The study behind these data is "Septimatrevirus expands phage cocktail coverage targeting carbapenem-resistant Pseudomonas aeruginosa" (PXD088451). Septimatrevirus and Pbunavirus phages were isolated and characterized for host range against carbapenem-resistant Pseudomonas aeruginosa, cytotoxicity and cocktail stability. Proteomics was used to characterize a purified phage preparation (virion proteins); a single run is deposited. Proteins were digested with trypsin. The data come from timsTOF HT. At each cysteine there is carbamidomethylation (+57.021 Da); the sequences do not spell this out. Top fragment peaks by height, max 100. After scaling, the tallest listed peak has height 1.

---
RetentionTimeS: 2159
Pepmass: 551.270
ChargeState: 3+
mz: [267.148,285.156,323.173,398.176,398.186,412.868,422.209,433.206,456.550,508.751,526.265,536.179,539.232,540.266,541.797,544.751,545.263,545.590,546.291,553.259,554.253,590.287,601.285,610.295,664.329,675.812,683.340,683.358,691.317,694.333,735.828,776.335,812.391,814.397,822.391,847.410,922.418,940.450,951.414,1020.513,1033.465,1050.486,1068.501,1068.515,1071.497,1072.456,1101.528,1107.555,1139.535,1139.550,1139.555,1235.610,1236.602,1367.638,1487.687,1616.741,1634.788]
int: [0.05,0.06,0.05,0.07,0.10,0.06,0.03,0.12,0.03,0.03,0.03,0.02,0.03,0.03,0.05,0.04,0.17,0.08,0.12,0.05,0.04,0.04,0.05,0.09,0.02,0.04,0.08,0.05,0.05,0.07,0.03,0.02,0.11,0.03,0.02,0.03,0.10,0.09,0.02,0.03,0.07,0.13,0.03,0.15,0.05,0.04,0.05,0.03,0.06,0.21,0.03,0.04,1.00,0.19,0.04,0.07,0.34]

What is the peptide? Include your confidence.
QGVMPAQQEHLGNDK, high

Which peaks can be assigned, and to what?
- 433.206: y4
- 546.291: y5 +L
- 683.340: y6 +H
- 812.391: y7 +E
- 940.450: y8 +Q
- 1068.501: y9 +Q
- 1139.550: y10 +A
- 1236.602: y11 +P
- 1367.638: y12 +M
- 456.550: y12^3+
- 285.156: b3 +QGV
- 610.295: b11^2+
- 1050.486: y9-18
- 675.812: y12-17^2+
- 267.148: b3-18
- 398.186: b4-18
- 694.333: b7-18
- 822.391: b8-18
- 544.751: b10-18^2+
- 601.285: b11-18^2+
- 1487.687: b14-18
- 545.263: prec-18^3+
- 545.590: prec-17^3+
- 691.317: internal PAQQEH